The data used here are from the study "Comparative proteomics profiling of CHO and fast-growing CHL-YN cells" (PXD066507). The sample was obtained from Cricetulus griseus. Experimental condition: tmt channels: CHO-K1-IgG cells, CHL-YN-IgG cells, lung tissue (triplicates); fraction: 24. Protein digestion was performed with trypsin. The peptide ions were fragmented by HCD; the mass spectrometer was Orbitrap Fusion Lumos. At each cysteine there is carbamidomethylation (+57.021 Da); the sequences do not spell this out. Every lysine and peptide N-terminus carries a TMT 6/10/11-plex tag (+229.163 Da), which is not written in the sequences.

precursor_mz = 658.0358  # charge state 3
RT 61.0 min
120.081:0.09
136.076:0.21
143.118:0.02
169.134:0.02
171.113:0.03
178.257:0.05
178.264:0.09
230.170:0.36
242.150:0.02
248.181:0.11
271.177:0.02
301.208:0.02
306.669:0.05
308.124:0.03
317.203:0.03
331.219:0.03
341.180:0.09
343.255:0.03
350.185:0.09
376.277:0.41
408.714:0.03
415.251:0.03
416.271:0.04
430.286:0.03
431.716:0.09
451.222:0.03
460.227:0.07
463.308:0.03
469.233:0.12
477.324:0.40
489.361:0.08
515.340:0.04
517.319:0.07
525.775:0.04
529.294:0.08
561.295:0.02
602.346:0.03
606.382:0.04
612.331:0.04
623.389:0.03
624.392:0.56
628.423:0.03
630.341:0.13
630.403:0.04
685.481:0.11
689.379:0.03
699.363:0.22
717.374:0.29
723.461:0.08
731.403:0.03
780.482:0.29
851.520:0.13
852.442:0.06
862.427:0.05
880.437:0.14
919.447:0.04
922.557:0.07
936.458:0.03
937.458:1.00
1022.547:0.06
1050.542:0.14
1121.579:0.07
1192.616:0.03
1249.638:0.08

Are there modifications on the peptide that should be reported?
No modifications to list.

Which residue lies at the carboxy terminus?
Lysine, written K.

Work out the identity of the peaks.
120.081 (Imm-F); 136.076 (Imm-Y); 143.118 (internal GL-CO); 171.113 (internal GL); 230.170 (intact tag); 242.150 (internal GLA); 301.208 (b_1); 308.124 (internal SYG); 376.277 (y_1); 415.251 (b_2); 477.324 (y_2); 529.294 (b_3); 602.346 (a_4); 606.382 (y_3-H2O); 612.331 (b_4-H2O); 624.392 (y_3); 630.341 (b_4); 689.379 (a_5); 699.363 (b_5-H2O); 717.374 (b_5); 723.461 (y_4); 780.482 (y_5); 851.520 (y_6); 852.442 (a_6); 862.427 (b_6-H2O); 880.437 (b_6); 919.447 (b_7-H2O); 922.557 (y_7); 937.458 (b_7); 1022.547 (a_8); 1050.542 (b_8); 1121.579 (b_9); 1192.616 (b_10); 1249.638 (b_11)

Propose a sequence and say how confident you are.
ANNTSYGLAAGVFTK (secure)

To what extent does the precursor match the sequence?
Referenced to the computed m/z of 658.0350, the error is +1.2 ppm.

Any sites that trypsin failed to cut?
None were missed.